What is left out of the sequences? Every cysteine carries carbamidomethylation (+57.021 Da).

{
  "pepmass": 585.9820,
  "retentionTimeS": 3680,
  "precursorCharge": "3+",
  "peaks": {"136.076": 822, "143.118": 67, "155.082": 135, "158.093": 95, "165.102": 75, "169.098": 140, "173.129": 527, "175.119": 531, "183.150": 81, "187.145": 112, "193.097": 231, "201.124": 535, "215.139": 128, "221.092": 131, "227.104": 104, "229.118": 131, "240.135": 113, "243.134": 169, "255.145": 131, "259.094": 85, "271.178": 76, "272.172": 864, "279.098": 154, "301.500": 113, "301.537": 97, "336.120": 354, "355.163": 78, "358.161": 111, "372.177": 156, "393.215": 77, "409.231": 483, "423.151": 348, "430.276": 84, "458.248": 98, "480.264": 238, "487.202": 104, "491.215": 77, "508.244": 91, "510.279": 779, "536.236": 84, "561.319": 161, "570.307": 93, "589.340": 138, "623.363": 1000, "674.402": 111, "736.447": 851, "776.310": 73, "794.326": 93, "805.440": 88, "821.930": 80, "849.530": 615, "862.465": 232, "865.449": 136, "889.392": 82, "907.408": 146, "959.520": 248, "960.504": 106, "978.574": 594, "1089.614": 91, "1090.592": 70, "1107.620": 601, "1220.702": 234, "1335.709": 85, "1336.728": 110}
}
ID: ISGYDLEELLLTHPR (confidence 0.99)
Calculated monoisotopic mass: 1754.9203 Da
Bond coverage: 12 of 14
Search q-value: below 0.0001
Ion assignments: y5+ at 623.363, y2+ at 272.172, y6+ at 736.447, imm Y at 136.076, y4+ at 510.279, y7+ at 849.530, y9+ at 1107.620, y8+ at 978.574, b2+ at 201.124, y1+ at 175.119, a2+ at 173.129, y3+ at 409.231, internal-GYD at 336.120, internal-SGYD at 423.151, y10+ at 1220.702, internal-GY-CO at 193.097, internal-LE at 243.134, internal-LEE at 372.177, internal-YD at 279.098, b8+ at 907.408, internal-GY at 221.092, y2-NH3+ at 255.145, internal-DL at 229.118, internal-LT at 215.139, b3-H2O+ at 240.135, internal-LT-CO at 187.145, internal-DLE at 358.161, internal-DLEE at 487.202, y1-NH3+ at 158.093, y9-H2O+ at 1089.614, a5+ at 508.244, internal-EE at 259.094, b5+ at 536.236, b8-H2O+ at 889.392, y14++ at 821.930, y9-NH3+ at 1090.592

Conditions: The sample comes from Streptomyces peucetius subsp. caesius. Enzymatic digestion was performed using trypsin. The instrument was Q Exactive HF, and the fragmentation method was HCD.